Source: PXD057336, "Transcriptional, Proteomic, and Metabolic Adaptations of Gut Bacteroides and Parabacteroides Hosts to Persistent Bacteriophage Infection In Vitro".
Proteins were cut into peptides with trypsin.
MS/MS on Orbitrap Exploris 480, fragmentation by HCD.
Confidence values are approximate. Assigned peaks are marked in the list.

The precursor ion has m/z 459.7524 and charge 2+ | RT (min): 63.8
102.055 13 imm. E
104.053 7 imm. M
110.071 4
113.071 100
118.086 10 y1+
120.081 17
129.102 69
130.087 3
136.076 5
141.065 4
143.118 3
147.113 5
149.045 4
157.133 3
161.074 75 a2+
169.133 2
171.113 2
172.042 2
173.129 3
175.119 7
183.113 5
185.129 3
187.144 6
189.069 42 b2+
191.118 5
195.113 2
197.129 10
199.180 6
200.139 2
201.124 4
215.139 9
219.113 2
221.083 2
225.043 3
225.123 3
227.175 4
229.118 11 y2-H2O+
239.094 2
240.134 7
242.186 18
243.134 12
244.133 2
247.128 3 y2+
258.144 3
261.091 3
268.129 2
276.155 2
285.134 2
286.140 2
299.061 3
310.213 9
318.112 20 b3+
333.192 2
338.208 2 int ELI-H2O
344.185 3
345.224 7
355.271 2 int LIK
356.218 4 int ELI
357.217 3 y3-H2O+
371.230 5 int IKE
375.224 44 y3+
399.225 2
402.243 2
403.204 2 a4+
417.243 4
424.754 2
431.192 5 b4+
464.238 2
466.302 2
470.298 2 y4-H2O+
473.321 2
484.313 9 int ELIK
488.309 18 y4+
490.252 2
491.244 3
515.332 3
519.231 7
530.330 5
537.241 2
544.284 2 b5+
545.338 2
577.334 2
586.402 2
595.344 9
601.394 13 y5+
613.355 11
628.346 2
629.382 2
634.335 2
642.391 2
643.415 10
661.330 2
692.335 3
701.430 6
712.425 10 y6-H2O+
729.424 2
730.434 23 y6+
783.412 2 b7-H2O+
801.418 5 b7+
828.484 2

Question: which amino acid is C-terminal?
V (valine).

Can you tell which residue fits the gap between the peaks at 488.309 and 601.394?
gap=113.085; residue=leucine or isoleucine (L/I); residue mass=113.084

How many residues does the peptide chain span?
The peptide has 8 residues.

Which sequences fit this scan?
GMELIKEV
Confidence: confident

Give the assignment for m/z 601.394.
For m/z 601.394, the assignment is y5+: the last 5 residues (LIKEV), charge 1+.

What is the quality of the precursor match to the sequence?
Calc. m/z 459.7519, error +1.1 ppm.

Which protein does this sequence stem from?
2-oxoglutarate ferredoxin oxidoreductase subunit gamma (DWZ95_07185, A0A415NC45, Bacteroides intestinalis), residues 173 to 180 (not unique: other genes encoding it, 2).

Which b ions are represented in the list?
b2, b3, b4, b5 and b7.